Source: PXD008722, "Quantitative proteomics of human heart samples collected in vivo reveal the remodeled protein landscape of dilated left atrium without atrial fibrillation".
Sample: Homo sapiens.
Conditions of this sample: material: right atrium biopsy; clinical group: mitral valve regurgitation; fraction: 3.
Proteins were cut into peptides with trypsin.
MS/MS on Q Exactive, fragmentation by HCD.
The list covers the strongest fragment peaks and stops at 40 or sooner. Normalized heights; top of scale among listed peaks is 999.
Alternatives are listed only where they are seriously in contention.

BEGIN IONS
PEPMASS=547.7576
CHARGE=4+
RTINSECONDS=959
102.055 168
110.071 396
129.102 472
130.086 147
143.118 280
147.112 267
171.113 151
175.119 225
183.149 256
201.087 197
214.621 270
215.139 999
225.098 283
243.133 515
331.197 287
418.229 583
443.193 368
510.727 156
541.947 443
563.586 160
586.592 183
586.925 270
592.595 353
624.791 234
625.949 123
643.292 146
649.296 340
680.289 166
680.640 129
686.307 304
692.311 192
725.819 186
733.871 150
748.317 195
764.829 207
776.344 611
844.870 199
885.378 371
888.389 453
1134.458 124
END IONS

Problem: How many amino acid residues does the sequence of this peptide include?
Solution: It has 20 residues.

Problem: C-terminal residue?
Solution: It is lysine (K).

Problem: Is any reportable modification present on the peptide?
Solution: No reportable modification.

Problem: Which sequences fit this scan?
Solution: LEAVSHTSDMHRGYADSPSK
Assignment confidence: 99%

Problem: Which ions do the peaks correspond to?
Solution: y1 (147.11) | y3 (331.20) | y4 (418.23) | y11²⁺ (624.79) | y13²⁺ (725.82) | y14²⁺ (776.34) | y15²⁺ (844.87) | y15³⁺ (563.59) | y16²⁺ (888.39) | y16³⁺ (592.60) | y18³⁺ (649.30) | y19³⁺ (692.31) | b2 (243.13) | y1-H2O (129.10) | y1-NH3 (130.09) | a2 (215.14) | internal AV-CO (143.12) | internal AV (171.11) | internal EA (201.09) | internal SH (225.10) | E immonium (102.06) | H immonium (110.07)